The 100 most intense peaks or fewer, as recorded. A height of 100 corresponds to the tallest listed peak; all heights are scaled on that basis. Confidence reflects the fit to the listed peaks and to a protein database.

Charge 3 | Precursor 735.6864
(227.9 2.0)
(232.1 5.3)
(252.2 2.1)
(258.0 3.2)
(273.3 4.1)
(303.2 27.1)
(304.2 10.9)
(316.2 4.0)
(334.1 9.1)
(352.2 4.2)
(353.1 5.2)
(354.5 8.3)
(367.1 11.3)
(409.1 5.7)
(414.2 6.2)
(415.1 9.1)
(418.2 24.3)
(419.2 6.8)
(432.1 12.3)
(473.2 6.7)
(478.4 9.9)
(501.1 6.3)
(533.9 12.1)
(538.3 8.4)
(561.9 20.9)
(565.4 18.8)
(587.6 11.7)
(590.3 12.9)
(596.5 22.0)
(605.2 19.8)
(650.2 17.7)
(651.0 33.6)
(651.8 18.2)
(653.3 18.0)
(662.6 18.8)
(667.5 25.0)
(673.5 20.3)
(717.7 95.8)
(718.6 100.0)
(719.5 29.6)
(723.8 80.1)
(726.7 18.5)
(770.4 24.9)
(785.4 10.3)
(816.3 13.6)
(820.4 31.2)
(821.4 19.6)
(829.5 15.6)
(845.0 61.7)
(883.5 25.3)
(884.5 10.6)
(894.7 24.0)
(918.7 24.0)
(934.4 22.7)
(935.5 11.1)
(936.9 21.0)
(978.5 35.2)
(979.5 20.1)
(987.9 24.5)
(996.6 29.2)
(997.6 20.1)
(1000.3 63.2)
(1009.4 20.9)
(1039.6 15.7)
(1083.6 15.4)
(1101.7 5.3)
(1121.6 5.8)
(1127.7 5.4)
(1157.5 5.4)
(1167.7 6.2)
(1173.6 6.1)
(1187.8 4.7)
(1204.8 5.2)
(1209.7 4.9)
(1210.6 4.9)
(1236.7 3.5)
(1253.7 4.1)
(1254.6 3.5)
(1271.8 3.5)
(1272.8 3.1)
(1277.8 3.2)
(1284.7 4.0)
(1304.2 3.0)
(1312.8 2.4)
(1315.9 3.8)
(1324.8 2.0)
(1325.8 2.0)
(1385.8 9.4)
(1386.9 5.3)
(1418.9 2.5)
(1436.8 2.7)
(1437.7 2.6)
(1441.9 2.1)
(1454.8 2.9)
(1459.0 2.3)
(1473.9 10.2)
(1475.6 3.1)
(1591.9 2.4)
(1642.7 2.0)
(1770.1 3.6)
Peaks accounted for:
y2+ +GR 232.1
y3+ +A 303.2
y4+ +N(+0.98) 418.2
y5+ +F 565.4
y8+ +SPA 820.4
y9+ +N 934.4
y11++ +ST 561.9
y12+ +S 1209.7
y12++ 605.2
y14++ +LL 718.6
y19++ 1009.4
b3+ +TSY 352.2
b4+ +G 409.1
b7+ +FDV 770.4
b8+ +L 883.5
b9+ +L 996.6
b10+ +S 1083.6
b13+ +STN 1385.8
b15++ +SP 785.4
b17++ +AF 894.7
b19++ +N(+0.98)A 987.9
y12-H2O++ 596.5
y18-H2O++ 918.7
b5-H2O+ 538.3
b12-H2O+ 1253.7
b9-H2O+ or b19-H2O++ 978.5
y4+ 13C 419.2
y8+ 13C 821.4
b8+ 13C 884.5
y9+ 13C 935.5
b9+ 13C 997.6
b12-H2O+ 13C 1254.6
b13+ 13C 1386.9
Best match: TSYGFDVLLSSTNSPAFN(+0.98)AGR (confidence 95%)
Mods: deamidation on N18; Chemical formula: C97H145N25O34; Theoretical neutral mass: 2204.0386 Da; Precursor mass error: -0.5 ppm; Precursor neutral mass: 2204.037 Da

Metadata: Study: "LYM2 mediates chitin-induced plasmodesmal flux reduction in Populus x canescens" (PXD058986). In terms of species, the sample is from Populus tremula x Populus alba. Recorded for this sample: strain: INRA 717-1B4; material: leaf; extract: chitin bead affinity pull-down, SDS-PAGE gel slice in-gel tryptic digest. The enzyme used for digestion was trypsin. Acquisition was done on LTQ Orbitrap Velos. Fragment m/z values are accurate only to about 0.5.